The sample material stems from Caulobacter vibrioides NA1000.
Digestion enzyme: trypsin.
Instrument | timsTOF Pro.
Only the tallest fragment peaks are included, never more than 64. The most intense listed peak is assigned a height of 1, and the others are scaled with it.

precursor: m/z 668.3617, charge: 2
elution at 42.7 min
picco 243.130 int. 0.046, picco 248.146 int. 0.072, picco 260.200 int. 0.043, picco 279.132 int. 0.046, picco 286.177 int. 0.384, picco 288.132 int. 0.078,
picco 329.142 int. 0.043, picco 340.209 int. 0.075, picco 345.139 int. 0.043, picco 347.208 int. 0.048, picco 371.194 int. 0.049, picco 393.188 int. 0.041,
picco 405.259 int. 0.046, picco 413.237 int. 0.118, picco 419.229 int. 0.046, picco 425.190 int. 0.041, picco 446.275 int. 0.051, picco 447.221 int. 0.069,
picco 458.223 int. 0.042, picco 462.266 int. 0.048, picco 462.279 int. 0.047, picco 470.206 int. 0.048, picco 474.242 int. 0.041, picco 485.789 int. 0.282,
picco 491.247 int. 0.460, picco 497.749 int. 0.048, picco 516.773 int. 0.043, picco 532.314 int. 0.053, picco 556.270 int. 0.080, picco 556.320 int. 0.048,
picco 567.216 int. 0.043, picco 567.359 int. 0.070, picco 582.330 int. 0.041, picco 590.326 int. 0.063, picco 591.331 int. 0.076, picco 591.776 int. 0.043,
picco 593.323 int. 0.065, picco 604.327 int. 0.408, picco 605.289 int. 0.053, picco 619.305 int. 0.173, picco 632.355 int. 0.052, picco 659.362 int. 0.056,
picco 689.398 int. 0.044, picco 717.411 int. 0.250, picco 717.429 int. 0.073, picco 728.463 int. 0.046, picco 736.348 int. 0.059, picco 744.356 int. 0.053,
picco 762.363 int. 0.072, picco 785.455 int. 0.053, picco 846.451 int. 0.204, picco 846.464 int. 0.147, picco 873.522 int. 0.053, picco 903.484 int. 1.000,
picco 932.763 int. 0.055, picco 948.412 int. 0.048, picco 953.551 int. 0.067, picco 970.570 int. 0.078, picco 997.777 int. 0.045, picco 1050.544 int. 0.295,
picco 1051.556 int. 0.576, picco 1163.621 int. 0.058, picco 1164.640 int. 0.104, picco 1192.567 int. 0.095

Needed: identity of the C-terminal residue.
Lysine, i.e. K.

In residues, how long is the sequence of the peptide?
13 residues in total.

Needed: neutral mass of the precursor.
1334.709 Da, where the mass equals 2 times (m/z − 1.00728).

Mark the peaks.
491.247 y5
604.327 y6
717.411 y7
846.451 y8
903.484 y9
1050.544 y10
1163.621 y11
582.330 y11++
286.177 b3
619.305 b6
516.773 y10-H2O++
659.362 precursor-H2O++
345.139 internal SDAA
413.237 internal GELL
447.221 internal IFGE

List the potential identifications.
TAIFGELLSDAAK (99%)